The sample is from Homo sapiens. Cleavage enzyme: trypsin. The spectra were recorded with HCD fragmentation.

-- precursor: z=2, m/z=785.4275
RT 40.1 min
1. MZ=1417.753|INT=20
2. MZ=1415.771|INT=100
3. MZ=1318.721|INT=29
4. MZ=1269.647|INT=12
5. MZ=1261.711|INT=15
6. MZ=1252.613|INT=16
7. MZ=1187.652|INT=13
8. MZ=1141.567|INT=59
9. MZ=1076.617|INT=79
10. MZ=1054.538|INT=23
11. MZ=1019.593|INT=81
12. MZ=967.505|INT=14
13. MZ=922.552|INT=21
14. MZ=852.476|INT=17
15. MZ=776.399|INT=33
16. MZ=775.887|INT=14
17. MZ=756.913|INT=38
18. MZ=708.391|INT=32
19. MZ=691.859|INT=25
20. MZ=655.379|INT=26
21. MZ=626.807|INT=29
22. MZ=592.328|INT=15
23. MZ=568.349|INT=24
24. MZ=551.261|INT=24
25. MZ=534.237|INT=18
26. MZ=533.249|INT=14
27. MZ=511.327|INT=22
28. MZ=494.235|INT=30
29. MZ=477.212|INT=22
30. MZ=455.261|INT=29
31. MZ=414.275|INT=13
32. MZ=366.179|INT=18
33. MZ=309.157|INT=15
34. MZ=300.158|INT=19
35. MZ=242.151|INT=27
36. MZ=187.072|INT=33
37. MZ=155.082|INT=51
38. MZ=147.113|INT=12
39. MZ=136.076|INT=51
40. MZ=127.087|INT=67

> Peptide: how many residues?
It has 18 residues.

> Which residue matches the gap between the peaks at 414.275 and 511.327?
The gap is 97.052, which matches proline (P), residue mass 97.053.

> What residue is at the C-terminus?
K, lysine.

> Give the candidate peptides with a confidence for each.
1) GPPGGQGPPGLSGPPGIK, 0.99

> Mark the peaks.
ion	m/z
a2	127.09
y1	147.11
b2	155.08
b4	309.16
b5	366.18
y4	414.28
b6-NH3	477.21
b6	494.24
y5	511.33
b7-H2O	533.25
b7-NH3	534.24
b7	551.26
y6	568.35
y7	655.38
y16 2+	708.39
y17 2+	756.91
y10	922.55
y11	1019.59
y12	1076.62
y13-NH3	1187.65
y14	1261.71
y15	1318.72
y16	1415.77